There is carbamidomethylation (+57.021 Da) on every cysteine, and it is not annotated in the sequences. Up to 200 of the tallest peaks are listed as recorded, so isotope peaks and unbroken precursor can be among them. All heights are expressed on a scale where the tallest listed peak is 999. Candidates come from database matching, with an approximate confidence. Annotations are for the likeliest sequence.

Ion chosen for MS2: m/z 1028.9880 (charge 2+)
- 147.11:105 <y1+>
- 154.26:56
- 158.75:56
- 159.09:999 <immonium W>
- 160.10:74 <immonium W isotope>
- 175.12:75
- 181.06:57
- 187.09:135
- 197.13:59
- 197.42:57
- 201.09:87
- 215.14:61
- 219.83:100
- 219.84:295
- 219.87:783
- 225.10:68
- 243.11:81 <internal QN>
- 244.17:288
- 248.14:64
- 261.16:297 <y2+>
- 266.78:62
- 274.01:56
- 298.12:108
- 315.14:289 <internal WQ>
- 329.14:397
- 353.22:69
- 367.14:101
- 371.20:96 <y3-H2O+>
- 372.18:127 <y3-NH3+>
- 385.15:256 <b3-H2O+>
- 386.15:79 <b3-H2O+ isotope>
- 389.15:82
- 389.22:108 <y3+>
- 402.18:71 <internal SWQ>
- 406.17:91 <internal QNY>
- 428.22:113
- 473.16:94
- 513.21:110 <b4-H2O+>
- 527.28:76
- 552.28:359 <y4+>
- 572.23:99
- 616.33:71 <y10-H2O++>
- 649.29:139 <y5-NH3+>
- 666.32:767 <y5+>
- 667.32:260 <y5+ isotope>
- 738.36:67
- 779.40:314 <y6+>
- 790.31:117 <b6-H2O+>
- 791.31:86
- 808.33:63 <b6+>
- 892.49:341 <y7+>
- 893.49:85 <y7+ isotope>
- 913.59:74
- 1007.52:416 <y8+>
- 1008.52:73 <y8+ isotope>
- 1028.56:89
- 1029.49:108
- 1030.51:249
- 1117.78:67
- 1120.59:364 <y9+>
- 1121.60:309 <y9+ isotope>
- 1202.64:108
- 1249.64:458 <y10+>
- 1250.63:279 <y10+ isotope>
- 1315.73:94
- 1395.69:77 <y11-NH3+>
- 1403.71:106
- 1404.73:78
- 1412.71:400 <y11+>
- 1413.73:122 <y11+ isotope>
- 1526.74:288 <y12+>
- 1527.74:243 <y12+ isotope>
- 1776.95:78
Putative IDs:
1) ESWQNYELDLINYQNK 0.99
Molecular formula: C92H133N23O31
Intensity explained: 64%
Cleavages seen: 12 of 15
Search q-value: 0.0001
Protein match: Dynein heavy chain, cytoplasmic (Dhc64C, P37276)
Residues: 1458-1473

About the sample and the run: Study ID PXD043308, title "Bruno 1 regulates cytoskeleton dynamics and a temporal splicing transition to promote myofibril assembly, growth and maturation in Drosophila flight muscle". Sample from Drosophila melanogaster. The sample: material: flight muscle. Proteins were cut into peptides with trypsin. The mass spectrometer used was Q Exactive HF, with HCD as the fragmentation method.